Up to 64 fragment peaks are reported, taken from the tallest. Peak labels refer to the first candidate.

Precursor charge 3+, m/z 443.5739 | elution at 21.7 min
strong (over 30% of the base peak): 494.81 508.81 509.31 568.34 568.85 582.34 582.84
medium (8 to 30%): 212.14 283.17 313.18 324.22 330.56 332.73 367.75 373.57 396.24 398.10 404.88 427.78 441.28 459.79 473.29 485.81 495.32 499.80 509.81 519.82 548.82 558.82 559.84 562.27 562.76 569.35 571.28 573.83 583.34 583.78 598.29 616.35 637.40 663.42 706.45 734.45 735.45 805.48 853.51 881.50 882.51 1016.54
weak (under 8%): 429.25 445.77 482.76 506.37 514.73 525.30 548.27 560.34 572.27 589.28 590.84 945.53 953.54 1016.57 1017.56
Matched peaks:
313.18	y2 +FF
568.34	y5 +PSA
616.35	y11²⁺
212.14	b2 +PN
283.17	b3 +A
332.73	b6²⁺ +PKR
945.53	b9 +PPS
473.29	b9²⁺
1016.54	b10 +A
508.81	b10²⁺
582.34	b11²⁺ +F
514.73	y9-H2O²⁺
499.80	b10-H2O²⁺
Leading candidate: PNAPKRPPSAFF
Confidence: 0.99
PTMs: none
Chemical formula: C63H93N17O15
Precursor mass error: -2.9 ppm
Bond coverage: 8 of 11
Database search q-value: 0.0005
Termini: one end was not made by the enzyme
Order not shown by the fragments: P4-R6, P8-S9

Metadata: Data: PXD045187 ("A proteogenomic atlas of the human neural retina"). The sample was obtained from Homo sapiens. Experimental condition: material: neural retina; clinical group: healthy (no visual impairment). Proteolysis: chymotrypsin. Acquired on timsTOF Pro 2. Fragments were measured at unit resolution, so match them within 0.5 m/z.